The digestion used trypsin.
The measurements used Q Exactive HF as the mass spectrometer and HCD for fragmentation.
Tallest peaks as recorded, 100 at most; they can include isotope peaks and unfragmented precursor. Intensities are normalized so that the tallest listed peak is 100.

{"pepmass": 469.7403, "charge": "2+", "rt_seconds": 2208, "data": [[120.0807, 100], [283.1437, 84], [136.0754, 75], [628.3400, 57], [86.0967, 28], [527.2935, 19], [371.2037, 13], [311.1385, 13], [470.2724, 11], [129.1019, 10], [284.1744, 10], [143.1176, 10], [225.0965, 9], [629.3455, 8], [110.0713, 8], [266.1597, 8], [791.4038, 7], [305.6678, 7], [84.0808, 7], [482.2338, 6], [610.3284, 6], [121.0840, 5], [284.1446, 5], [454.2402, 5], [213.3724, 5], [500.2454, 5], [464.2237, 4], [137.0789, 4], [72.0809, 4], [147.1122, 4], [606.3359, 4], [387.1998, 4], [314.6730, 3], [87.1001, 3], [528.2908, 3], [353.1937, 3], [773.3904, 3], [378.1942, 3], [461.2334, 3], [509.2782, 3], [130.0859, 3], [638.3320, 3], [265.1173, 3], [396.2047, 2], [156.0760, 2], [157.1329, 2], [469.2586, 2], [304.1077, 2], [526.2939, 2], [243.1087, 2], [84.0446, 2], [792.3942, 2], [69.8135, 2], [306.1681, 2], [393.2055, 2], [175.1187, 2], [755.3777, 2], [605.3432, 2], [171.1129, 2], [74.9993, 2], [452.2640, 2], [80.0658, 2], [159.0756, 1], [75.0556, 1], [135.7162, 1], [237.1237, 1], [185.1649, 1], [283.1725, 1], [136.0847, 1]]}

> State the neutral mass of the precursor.
With 1.00728 as the proton mass, (m/z − 1.00728) × 2 = 937.466 Da.

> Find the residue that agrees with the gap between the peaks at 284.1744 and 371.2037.
The gap is 87.0293, which matches serine (S), residue mass 87.0320.

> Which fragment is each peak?
- 72.0809: Imm-V
- 84.0808: Imm-K-NH3
- 110.0713: Imm-H
- 120.0807: Imm-F
- 121.0840: Imm-F isotope
- 129.1019: y1-H2O
- 130.0859: y1-NH3
- 136.0754: Imm-Y
- 137.0789: Imm-Y isotope
- 147.1122: y1
- 159.0756: int TG
- 225.0965: int SH
- 237.1237: int YT-CO
- 265.1173: int YT
- 266.1597: y2-H2O
- 283.1437: a2
- 284.1446: a2 isotope
- 284.1744: y2
- 305.6678: y6-H2O++
- 306.1681: y6-H2O++ isotope
- 311.1385: b2
- 314.6730: y6++
- 353.1937: y3-H2O
- 371.2037: y3
- 387.1998: y7-H2O++
- 396.2047: y7++
- 452.2640: y4-H2O
- 509.2782: y5-H2O
- 527.2935: y5
- 610.3284: y6-H2O
- 628.3400: y6
- 629.3455: y6 isotope
- 773.3904: y7-H2O
- 791.4038: y7

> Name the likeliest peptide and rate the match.
FYTGVSHK [0.99]

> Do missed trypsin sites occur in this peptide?
It has none.